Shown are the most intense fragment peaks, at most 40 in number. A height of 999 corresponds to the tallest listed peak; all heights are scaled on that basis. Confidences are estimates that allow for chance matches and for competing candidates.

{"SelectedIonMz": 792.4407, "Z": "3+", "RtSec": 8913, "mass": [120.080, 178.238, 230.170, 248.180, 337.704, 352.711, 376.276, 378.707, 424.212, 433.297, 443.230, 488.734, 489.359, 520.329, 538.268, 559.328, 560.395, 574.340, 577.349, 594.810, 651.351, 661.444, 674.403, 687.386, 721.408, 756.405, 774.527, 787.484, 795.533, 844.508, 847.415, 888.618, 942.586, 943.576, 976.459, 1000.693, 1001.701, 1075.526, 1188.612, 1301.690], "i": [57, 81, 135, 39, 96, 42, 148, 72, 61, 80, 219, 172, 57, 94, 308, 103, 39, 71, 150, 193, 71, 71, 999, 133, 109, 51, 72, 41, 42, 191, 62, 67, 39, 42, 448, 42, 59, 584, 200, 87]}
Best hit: [+229.1629]-TIDQC[+57.0215]EVILMVGLPGSGK[+229.1629]
Probability correct: 99%
Chemical formula: C98[13C]8H181N23[15N]2O31S2 | Calculated monoisotopic mass: 2374.3006 Da | Matched intensity: 64% | Cleavages seen: 15 of 17 | Protein's organism: Felis catus | Measured neutral mass: 2374.300 Da | Residues the ladder does not order: T1-D3
Assignments:
230.170  intact tag
337.704  y5++
376.276  y1+
433.297  y2+
520.329  y3+
559.328  b3+
577.349  y4+
674.403  y5+
687.386  b4+
787.484  y6+
844.508  y7+
847.415  b5+
943.576  y8+
976.459  b6+
1075.526  b7+
1188.612  b8+
1301.690  b9+

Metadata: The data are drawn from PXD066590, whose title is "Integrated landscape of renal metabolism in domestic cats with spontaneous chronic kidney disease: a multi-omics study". In terms of species, the sample is from Felis catus. Recorded for this sample: material: kidney medulla. Enzymatic digestion was performed using trypsin. The spectra were recorded on Orbitrap Fusion Lumos.